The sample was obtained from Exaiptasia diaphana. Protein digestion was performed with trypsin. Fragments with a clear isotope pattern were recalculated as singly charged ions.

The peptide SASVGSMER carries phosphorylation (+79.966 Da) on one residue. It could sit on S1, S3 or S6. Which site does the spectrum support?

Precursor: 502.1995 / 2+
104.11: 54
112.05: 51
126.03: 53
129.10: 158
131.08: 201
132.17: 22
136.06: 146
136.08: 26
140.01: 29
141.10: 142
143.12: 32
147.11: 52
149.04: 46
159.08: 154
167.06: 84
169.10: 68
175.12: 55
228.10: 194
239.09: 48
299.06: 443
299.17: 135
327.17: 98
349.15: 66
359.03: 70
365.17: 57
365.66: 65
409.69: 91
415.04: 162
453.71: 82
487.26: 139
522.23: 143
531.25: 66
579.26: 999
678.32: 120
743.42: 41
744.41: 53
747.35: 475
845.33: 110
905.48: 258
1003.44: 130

Putting the modification on S3 matches b2 at 159.08 and y7 at 845.33; putting it on S1 does not. Take y4 at 522.23, y5 at 579.26 and y6 at 678.32: this evidence fits S3 and not S6. S3 carries the modification: SAS(ph)VGSMER.

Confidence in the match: near certain, 99%
Fragment assignments: 131.08 -> a2, 159.08 -> b2, 175.12 -> y1, 228.10 -> b3-98, 327.17 -> b4-98, 409.69 -> y8-98^2, 522.23 -> y4, 579.26 -> y5, 678.32 -> y6, 747.35 -> y7-98, 845.33 -> y7